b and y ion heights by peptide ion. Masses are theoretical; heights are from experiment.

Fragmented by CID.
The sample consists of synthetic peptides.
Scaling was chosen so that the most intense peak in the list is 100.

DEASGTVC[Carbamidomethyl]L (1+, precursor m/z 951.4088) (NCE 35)
292.1326	4	y2
316.1139	7	b3
391.2010	4	y3
403.1460	1	b4
460.1674	5	b5
492.2487	4	y4
549.2701	12	y5
561.2151	14	b6
636.3021	37	y6
660.2835	96	b7
707.3392	31	y7
820.3141	100	b8
836.3818	12	y8

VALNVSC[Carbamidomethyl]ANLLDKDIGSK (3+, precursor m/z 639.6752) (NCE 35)
234.1448	1	y2
260.1423	1	y5²⁺
284.1969	3	b3
291.1663	1	y3
324.1898	1	y6²⁺
398.2398	6	b4
404.2504	5	y4
438.2453	1	y8²⁺
494.7873	1	y9²⁺
497.3082	9	b5
519.2773	1	y5
551.8088	1	y10²⁺
584.3402	2	b6
587.3273	1	y11²⁺
647.3723	2	y6
667.3427	7	y12²⁺
699.8741	1	b13²⁺
710.8586	69	y13²⁺
757.3876	4	b14²⁺
760.3929	36	y14²⁺
762.3992	1	y7
815.4080	1	b8
817.4143	70	y15²⁺
873.9564	100	y16²⁺
875.4833	2	y8
909.4749	20	y17²⁺
929.4509	1	b9
988.5673	1	y9
1042.5350	1	b10
1102.6102	1	y10
1270.6460	1	b12
1333.6780	1	y12
1420.7101	1	y13

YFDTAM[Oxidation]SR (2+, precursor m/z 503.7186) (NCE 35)
175.1190	1	y1
262.1510	3	y2
291.1392	1	y5²⁺
311.1390	29	b2
348.6527	1	y6²⁺
409.1864	7	y3
422.1869	2	y7²⁺
426.1660	12	b3
480.2235	11	y4
527.2136	5	b4
581.2712	16	y5
598.2507	3	b5
696.2981	100	y6
745.2861	2	b6
832.3182	1	b7
843.3665	5	y7

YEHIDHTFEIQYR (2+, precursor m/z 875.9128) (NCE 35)
293.1132	1	b2
338.1823	3	y2
398.1747	1	b6²⁺
428.2216	1	y6²⁺
430.1721	27	b3
448.6985	1	b7²⁺
466.2408	8	y3
478.7455	1	y7²⁺
522.2327	1	b8²⁺
543.2562	9	b4
547.2749	1	y8²⁺
579.3250	21	y4
586.7540	2	b9²⁺
604.7884	1	y9²⁺
643.2960	2	b10²⁺
658.2831	28	b5
661.3304	4	y10²⁺
707.3253	1	b11²⁺
708.3675	9	y5
729.8599	100	y11²⁺
788.8570	1	b12²⁺
794.3812	4	y12²⁺
795.3420	13	b6
855.4359	20	y6
896.3897	6	b7
956.4836	30	y7
1043.4581	4	b8
1093.5425	58	y8
1172.5007	13	b9
1208.5695	65	y9
1285.5848	9	b10
1321.6536	21	y10
1413.6433	4	b11
1458.7124	2	y11
1576.7067	3	b12
1587.7550	1	y12

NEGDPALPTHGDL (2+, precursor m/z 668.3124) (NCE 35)
244.0928	11	b2
247.1288	1	y2
301.1143	2	b3
304.1503	1	y3
412.2191	1	y8²⁺
416.1412	31	b4
441.2092	2	y4
460.7455	4	y9²⁺
513.1940	1	b5
516.7409	1	b10²⁺
518.2589	1	y10²⁺
542.2569	1	y5
545.2516	1	b11²⁺
546.7697	3	y11²⁺
584.2311	10	b6
602.7651	18	b12²⁺
611.2910	5	y12²⁺
639.3097	100	y6
697.3151	71	b7
752.3937	14	y7
794.3679	1	b8
823.4308	2	y8
895.4156	2	b9
920.4836	82	y9
1032.4745	1	b10
1035.5105	6	y10
1089.4960	1	b11
1092.5320	29	y11
1204.5229	1	b12

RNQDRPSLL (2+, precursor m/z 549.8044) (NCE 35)
245.1860	7	y2
271.1513	2	b2
293.1896	1	y5²⁺
332.2180	3	y3
335.6726	16	b5²⁺
350.7030	1	y6²⁺
384.1990	1	b6²⁺
399.2099	4	b3
427.7150	11	b7²⁺
429.2708	15	y4
471.7538	4	y8²⁺
484.2570	21	b8²⁺
514.2368	100	b4
585.3719	86	y5
670.3380	11	b5
700.3988	4	y6
767.3907	1	b6
828.4574	5	y7
854.4227	1	b7
942.5003	10	y8
967.5068	1	b8

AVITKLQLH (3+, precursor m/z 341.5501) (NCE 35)
156.0768	3	y1
171.1128	9	b2
199.1133	1	y3²⁺
255.6554	1	y4²⁺
257.1734	1	b5²⁺
269.1608	1	y2
284.1969	1	b3
319.7029	1	y5²⁺
370.2267	5	y6²⁺
377.7447	1	b7²⁺
385.2445	1	b4
397.2194	1	y3
426.7687	100	y7²⁺
434.2867	1	b8²⁺
476.3029	2	y8²⁺
510.3035	1	y4
513.3395	1	b5
626.4236	1	b6
638.3984	1	y5
739.4461	1	y6
754.4822	1	b7

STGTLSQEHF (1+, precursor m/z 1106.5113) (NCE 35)
432.1878	5	y3
460.2402	4	b5
547.2722	1	b6
560.2463	6	y4
647.2784	34	y5
675.3308	5	b7
760.3624	13	y6
804.3734	10	b8
861.4101	9	y7
918.4316	38	y8
941.4323	100	b9
1019.4792	4	y9

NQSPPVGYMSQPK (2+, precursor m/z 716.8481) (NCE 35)
243.1088	21	b2
244.1656	6	y2
330.1408	18	b3
372.2242	2	y3
377.1836	1	y6²⁺
405.6944	1	y7²⁺
427.1936	1	b4
455.2286	1	y8²⁺
459.2562	4	y4
524.2463	1	b5
552.2813	58	y10²⁺
590.2966	7	y5
595.7974	13	y11²⁺
623.3148	8	b6
659.8267	4	y12²⁺
680.3362	4	b7
753.3600	3	y6
810.3815	17	y7
843.3995	4	b8
909.4499	1	y8
974.4400	2	b9
1006.5026	7	y9
1061.4720	2	b10
1103.5554	100	y10
1189.5306	9	b11
1190.5874	55	y11
1286.5834	1	b12

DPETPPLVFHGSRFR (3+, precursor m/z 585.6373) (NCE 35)
175.1190	1	y1
213.0870	3	b2
283.1639	1	y4²⁺
311.6746	1	y5²⁺
322.1874	1	y2
342.1296	5	b3
380.2041	1	y6²⁺
443.1772	15	b4
453.7383	2	y7²⁺
478.2885	1	y3
503.2725	9	y8²⁺
540.2300	1	b5
559.8145	2	y9²⁺
565.3205	1	y4
608.3409	4	y10²⁺
622.3420	1	y5
637.2828	1	b6
656.8673	100	y11²⁺
707.3911	43	y12²⁺
759.4009	1	y6
771.9124	21	y13²⁺
790.8964	1	b14²⁺
820.4388	2	y14²⁺
849.4352	1	b8
906.4693	1	y7
996.5037	1	b9

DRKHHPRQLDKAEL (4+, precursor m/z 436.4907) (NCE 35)
132.1019	4	y1
179.7679	1	b4³⁺
200.6188	1	b3²⁺
225.4542	1	b5³⁺
257.8051	3	b6³⁺
261.1445	1	y2
269.1483	3	b4²⁺
272.1353	3	b2
288.1554	1	y5²⁺
309.8388	4	b7³⁺
324.8539	1	y8³⁺
332.1816	2	y3
337.6777	52	b5²⁺
344.6974	1	y6²⁺
352.5251	2	b8³⁺
357.2049	3	y9³⁺
386.2041	1	b6²⁺
390.2197	5	b9³⁺
400.2303	14	b3
402.8912	94	y10³⁺
428.5620	20	b10³⁺
448.5775	16	y11³⁺
460.2766	6	y4
464.2546	4	b7²⁺
471.2604	14	b11³⁺
494.9394	16	b12³⁺
528.2839	4	b8²⁺
535.3036	100	y9²⁺
537.2892	20	b4
543.3095	1	y13³⁺
575.3035	2	y5
584.8259	3	b9²⁺
603.8331	22	y10²⁺
642.3394	7	b10²⁺
672.3625	1	y11²⁺
674.3481	2	b5
688.3876	1	y6
706.3869	3	b11²⁺
736.4100	1	y12²⁺
741.9055	1	b12²⁺
771.4009	1	b6
816.4462	1	y7
972.5472	1	y8
1069.6000	1	y9

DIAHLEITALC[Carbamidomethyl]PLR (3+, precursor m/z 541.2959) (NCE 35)
175.1190	6	y1
193.1315	1	y3²⁺
219.1108	3	b4²⁺
229.1183	5	b2
273.1469	13	y4²⁺
288.2030	5	y2
300.1554	3	b3
329.6889	17	y5²⁺
340.1741	2	b6²⁺
365.2074	23	y6²⁺
385.2558	79	y3
396.7162	4	b7²⁺
415.7313	21	y7²⁺
437.2143	8	b4
447.2400	22	b8²⁺
472.2733	7	y8²⁺
482.7585	100	b9²⁺
536.7946	1	y9²⁺
545.2864	7	y4
550.2984	3	b5
593.3367	2	y10²⁺
619.3159	87	b11²⁺
658.3705	54	y5
667.8423	4	b12²⁺
679.3409	7	b6
697.3846	10	y12²⁺
724.3843	13	b13²⁺
729.4076	22	y6
753.9267	2	y13²⁺
792.4250	13	b7
830.4553	3	y7
893.4727	11	b8
964.5098	38	b9
1077.5939	5	b10
1237.6245	1	b11